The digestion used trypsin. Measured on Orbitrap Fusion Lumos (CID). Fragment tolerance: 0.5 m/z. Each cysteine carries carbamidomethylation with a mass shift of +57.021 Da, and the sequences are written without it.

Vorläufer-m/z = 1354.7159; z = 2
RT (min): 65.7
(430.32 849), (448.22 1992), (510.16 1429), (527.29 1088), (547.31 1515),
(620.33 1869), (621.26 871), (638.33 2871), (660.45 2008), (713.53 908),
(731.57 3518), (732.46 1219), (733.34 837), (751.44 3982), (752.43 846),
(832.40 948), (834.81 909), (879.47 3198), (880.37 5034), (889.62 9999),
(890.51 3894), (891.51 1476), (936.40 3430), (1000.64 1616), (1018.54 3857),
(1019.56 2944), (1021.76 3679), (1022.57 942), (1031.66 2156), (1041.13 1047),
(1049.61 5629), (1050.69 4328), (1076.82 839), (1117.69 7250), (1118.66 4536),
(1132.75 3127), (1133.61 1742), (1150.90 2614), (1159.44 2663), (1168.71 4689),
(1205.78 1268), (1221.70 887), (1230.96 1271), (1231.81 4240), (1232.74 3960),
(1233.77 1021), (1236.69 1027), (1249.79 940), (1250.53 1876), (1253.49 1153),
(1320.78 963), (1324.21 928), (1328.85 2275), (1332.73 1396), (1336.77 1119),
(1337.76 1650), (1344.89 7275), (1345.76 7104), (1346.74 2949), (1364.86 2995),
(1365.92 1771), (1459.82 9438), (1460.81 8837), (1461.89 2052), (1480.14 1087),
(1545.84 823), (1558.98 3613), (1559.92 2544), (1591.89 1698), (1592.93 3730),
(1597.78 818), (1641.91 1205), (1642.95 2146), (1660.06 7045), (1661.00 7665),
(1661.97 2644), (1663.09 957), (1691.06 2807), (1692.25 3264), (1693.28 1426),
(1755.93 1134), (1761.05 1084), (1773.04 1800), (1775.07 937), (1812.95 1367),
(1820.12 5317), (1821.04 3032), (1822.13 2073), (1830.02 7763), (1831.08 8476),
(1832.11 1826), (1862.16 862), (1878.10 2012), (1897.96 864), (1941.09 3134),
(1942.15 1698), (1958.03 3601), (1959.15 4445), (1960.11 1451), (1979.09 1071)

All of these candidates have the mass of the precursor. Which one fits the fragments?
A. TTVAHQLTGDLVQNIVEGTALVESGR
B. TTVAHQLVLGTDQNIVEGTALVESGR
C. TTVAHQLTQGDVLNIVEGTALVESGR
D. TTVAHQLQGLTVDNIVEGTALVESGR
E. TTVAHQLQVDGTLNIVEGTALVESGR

TTVAHQLQGLTVDNIVEGTALVESGR, labeled D.

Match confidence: firm
Interpreted peaks:
| m/z | ion |
|---|---|
| 430.32 | y4-H2O |
| 448.22 | y4 |
| 510.16 | b5 |
| 547.31 | y5 |
| 620.33 | b6-H2O |
| 638.33 | b6 |
| 660.45 | y6 |
| 713.53 | y7-H2O |
| 731.57 | y7 |
| 732.46 | y7 13C |
| 751.44 | b7 |
| 752.43 | b7 13C |
| 832.40 | y8 |
| 879.47 | b8 |
| 889.62 | y9 |
| 890.51 | y9 13C |
| 936.40 | b9 |
| 1000.64 | y10-H2O |
| 1018.54 | y10 |
| 1019.56 | y10 13C |
| 1031.66 | b10-H2O |
| 1049.61 | b10 |
| 1050.69 | b10 13C |
| 1117.69 | y11 |
| 1118.66 | y11 13C |
| 1132.75 | b11-H2O |
| 1150.90 | b11 |
| 1168.71 | y22++ |
| 1221.70 | a12 |
| 1231.81 | b12-H2O |
| 1232.74 | b12-H2O 13C |
| 1249.79 | b12 |
| 1344.89 | y13 |
| 1364.86 | b13 |
| 1365.92 | b13 13C |
| 1459.82 | y14 |
| 1460.81 | y14 13C |
| 1558.98 | y15 |
| 1559.92 | y15 13C |
| 1591.89 | b15 |
| 1641.91 | y16-H2O |
| 1642.95 | y16-NH3 |
| 1660.06 | y16 |
| 1661.00 | y16 13C |
| 1691.06 | b16 |
| 1692.25 | b16 13C |
| 1755.93 | y17-NH3 |
| 1773.04 | y17 |
| 1812.95 | y18-NH3 |
| 1820.12 | b17 |
| 1821.04 | b17 13C |
| 1830.02 | y18 |
| 1831.08 | y18 13C |
| 1958.03 | y19 |
| 1959.15 | y19 13C |